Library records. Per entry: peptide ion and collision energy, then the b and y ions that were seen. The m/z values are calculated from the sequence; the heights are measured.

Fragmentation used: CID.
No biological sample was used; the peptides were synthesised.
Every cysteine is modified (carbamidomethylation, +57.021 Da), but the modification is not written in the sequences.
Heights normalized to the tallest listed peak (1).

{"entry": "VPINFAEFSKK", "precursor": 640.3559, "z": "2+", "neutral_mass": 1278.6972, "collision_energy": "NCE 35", "Mz": [197.128,310.213,362.240,424.255,485.753,509.308,542.295,571.324,590.822,709.388,771.404,856.456,918.472,970.499,1083.583,1133.599,1180.636], "I": [0.020,0.020,0.040,0.020,0.030,0.080,0.070,0.030,1.000,0.110,0.040,0.100,0.020,0.220,0.130,0.050,0.020], "assignment": ["b2","b3","y3","b4","y8 2+","y4","y9 2+","b5","y10 2+","y6","b7","y7","b8","y8","y9","b10","y10"]}

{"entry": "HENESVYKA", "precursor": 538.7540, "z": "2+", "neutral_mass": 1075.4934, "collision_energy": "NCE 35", "Mz": [218.150,240.644,267.109,381.152,430.183,480.282,494.230,510.194,567.314,597.226,696.356,810.399,859.358,939.442,987.453], "I": [0.170,0.010,0.140,0.230,0.070,0.080,0.290,0.150,0.090,0.030,0.580,0.310,1.000,0.150,0.020], "assignment": ["y2","y4 2+","b2","b3","b7 2+","y4","b8 2+","b4","y5","b5","y6","y7","b7","y8","b8"]}

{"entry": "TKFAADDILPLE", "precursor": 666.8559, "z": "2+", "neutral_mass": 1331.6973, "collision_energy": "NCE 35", "Mz": [261.145,358.197,448.255,471.281,519.293,536.787,584.365,593.329,616.332,634.320,699.392,749.346,814.419,862.430,885.456,956.494,975.515,1072.567,1103.562,1185.651], "I": [0.030,0.510,0.030,0.100,0.050,0.060,0.050,0.180,0.020,0.080,0.010,0.020,0.030,0.140,0.040,0.020,1.000,0.020,0.040,0.040], "assignment": ["y2","y3","b4","y4","b5","b10 2+","y5","b11 2+","y11 2+","b6","y6","b7","y7","b8","y8","y9","b9","b10","y10","b11"]}

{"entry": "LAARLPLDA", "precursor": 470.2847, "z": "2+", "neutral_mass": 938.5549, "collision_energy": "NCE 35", "Mz": [185.128,205.082,256.166,311.705,368.247,378.224,412.267,413.743,415.219,425.761,525.351,528.303,622.404,684.404,735.488,755.441,826.478,850.515], "I": [0.100,0.160,0.010,0.040,0.040,0.020,0.060,0.070,0.190,1.000,0.200,0.040,0.020,0.040,0.320,0.260,0.040,0.040], "assignment": ["b2","y2","b3","b6 2+","b7 2+","y7 2+","b4","y8 2+","y4","b8 2+","b5","y5","b6","y6","b7","y7","y8","b8"]}

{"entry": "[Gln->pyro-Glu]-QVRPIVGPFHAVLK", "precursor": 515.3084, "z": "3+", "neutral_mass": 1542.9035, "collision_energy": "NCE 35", "Mz": [147.113,260.197,284.184,289.176,338.711,357.719,359.265,367.209,406.245,415.748,430.302,434.756,464.262,484.290,557.811,567.361,577.346,589.358,593.330,642.864,676.414,699.406,714.430,733.436,811.482,868.504,967.572,977.557], "I": [0.010,0.060,0.070,0.020,0.030,0.030,0.040,0.120,0.630,0.020,0.150,1.000,0.020,0.090,0.170,0.260,0.630,0.040,0.330,0.430,0.510,0.480,0.180,0.550,0.210,0.270,0.030,0.100], "assignment": ["y1","y2","y5 2+","b5 2+","b6 2+","y6 2+","y3","b3","y7 2+","b8 2+","y4","y8 2+","b4","y9 2+","b10 2+","y5","b5","y11 2+","b11 2+","b12 2+","b6","b13 2+","y6","b7","y7","y8","y9","b9"]}

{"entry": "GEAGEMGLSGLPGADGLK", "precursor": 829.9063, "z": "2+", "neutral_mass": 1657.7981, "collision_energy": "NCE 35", "Mz": [317.218,432.245,444.173,503.282,560.304,575.213,632.234,657.357,701.356,736.874,745.319,770.441,889.372,914.494,1002.456,1027.578,1084.600,1099.509,1215.640,1227.567,1342.594,1512.700], "I": [0.040,0.030,0.020,0.010,0.020,0.050,0.020,1.000,0.040,0.050,0.170,0.080,0.040,0.380,0.460,0.070,0.220,0.010,0.120,0.030,0.030,0.030], "assignment": ["y3","y4","b5","y5","y6","b6","b7","y7","y15 2+","y16 2+","b8","y8","b10","y10","b11","y11","y12","b12","y13","b14","b15","b17"]}

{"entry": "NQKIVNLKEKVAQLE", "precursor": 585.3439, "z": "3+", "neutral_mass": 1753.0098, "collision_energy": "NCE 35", "Mz": [242.648,243.109,261.145,292.182,349.203,371.204,389.203,405.745,460.240,469.793,472.774,484.288,529.316,534.314,559.309,598.362,635.872,647.896,683.414,687.404,692.414,697.399,747.444,756.461,803.986,810.483,816.446,820.491,938.578,944.541,1057.625], "I": [0.038,0.139,0.253,0.013,0.025,0.089,0.051,0.038,0.089,0.089,0.101,0.152,0.101,0.101,0.190,0.076,0.240,0.089,0.405,0.152,0.810,0.139,0.886,1.000,0.797,0.165,0.392,0.089,0.013,0.101,0.013], "assignment": ["b4 2+","b2","y2","b5 2+","b6 2+","b3","y3","b7 2+","y4","b8 2+","y8 2+","b4","y9 2+","b9 2+","y5","b10 2+","y11 2+","b11 2+","b12 2+","y6","y12 2+","b6","b13 2+","y13 2+","b14 2+","b7","y7","y14 2+","b8","y8","y9"]}

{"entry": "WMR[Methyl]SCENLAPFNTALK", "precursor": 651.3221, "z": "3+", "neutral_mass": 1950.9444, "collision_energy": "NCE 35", "Mz": [395.727,431.245,432.282,488.244,489.700,546.325,575.276,581.760,630.287,693.393,790.446,846.885,861.483,864.349,903.427,974.567,1091.476,1162.513], "I": [0.340,0.070,0.010,0.030,0.060,0.260,0.010,0.520,0.050,0.030,1.000,0.010,0.190,0.010,0.020,0.030,0.020,0.080], "assignment": ["y7 2+","y8 2+","y4","b3","b7 2+","y5","b4","b9 2+","b10 2+","y6","y7","b14 2+","y8","b6","b15 2+","y9","b8","b9"]}

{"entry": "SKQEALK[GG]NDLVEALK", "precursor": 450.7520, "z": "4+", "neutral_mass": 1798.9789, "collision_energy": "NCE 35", "Mz": [147.113,216.134,230.642,237.121,260.197,272.640,280.176,300.503,329.182,331.234,336.718,338.517,344.193,376.860,381.884,394.232,414.554,419.578,460.277,473.235,486.272,490.591,507.272,514.270,528.958,544.273,551.965,559.345,564.786,571.656,572.322,621.328,628.864,657.357,664.383,670.862,672.429,735.383,770.902,787.456], "I": [0.040,0.020,0.030,0.030,0.040,0.110,0.130,0.010,0.100,0.080,0.050,0.040,0.030,0.080,0.010,0.080,0.390,0.050,0.520,0.060,0.030,0.050,0.030,0.020,0.070,0.140,0.020,0.720,0.360,0.040,0.160,1.000,0.210,0.100,0.020,0.090,0.050,0.010,0.020,0.040], "assignment": ["y1","b2","y4 2+","b4 2+","y2","b5 2+","y5 2+","b7 3+","b6 2+","y3","y6 2+","b8 3+","b3","b9 3+","y9 3+","y7 2+","b10 3+","y10 3+","y4","b4","y12 3+","b12 3+","b8 2+","b13 3+","y13 3+","b5","b14 3+","y5","b9 2+","y14 3+","y9 2+","b10 2+","y10 2+","b6","y11 2+","b11 2+","y6","b12 2+","b13 2+","y7"]}

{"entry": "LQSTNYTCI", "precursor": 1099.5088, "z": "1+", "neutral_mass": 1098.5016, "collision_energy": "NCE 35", "Mz": [329.182,393.180,430.230,544.273,556.244,670.286,707.336,771.334,808.384,858.366,968.414,986.425], "I": [0.030,0.190,0.040,0.380,0.160,0.230,0.810,0.210,0.630,0.880,1.000,0.200], "assignment": ["b3","y3","b4","b5","y4","y5","b6","y6","b7","y7","b8","y8"]}

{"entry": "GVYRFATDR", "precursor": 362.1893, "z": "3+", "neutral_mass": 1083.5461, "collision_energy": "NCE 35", "Mz": [157.097,347.687,383.204,391.194,455.725,464.735], "I": [0.090,0.070,0.020,0.050,0.160,1.000], "assignment": ["b2","b6 2+","y6 2+","y3","b8 2+","y7 2+"]}

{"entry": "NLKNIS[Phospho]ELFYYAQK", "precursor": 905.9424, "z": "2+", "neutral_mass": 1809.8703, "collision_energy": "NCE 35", "Mz": [275.171,346.208,356.229,470.272,509.272,531.269,570.278,583.356,614.768,651.810,671.310,672.335,728.331,733.342,750.355,768.860,792.379,819.404,832.890,848.921,879.397,932.488,992.481,1061.530,1139.550,1228.529,1302.613,1341.613,1455.656,1465.676,1536.713,1583.750,1664.772], "I": [0.040,0.270,0.110,0.130,0.570,0.020,0.020,0.250,0.020,0.040,0.020,0.730,0.030,0.030,0.040,0.040,0.460,0.660,0.080,1.000,0.160,0.290,0.110,0.300,0.120,0.320,0.170,0.100,0.290,0.200,0.080,0.040,0.040], "assignment": ["y2","y3","b3","b4","y4","y8 2+","b9 2+","b5","y9 2+","b10 2+","y10 2+","y5","y11 2+","b11 2+","b6","b12 2+","y12 2+","y6","b13 2+","y13 2+","b7","y7","b8","y8","b9","y9","b10","y10","y11","b11","b12","y12","b13"]}

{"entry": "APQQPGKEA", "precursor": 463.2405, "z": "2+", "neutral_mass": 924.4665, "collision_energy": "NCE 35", "Mz": [169.097,219.098,251.137,297.156,347.193,354.195,379.196,404.214,418.717,425.214,427.722,501.267,522.267,579.289,629.325,707.383,757.384], "I": [0.070,0.050,0.060,0.040,0.020,0.110,0.100,0.040,0.430,0.600,0.720,1.000,0.030,0.030,0.100,0.210,0.110], "assignment": ["b2","y2","y5 2+","b3","y3","b7 2+","y7 2+","y4","b8 2+","b4","y8 2+","y5","b5","b6","y6","b7","y7"]}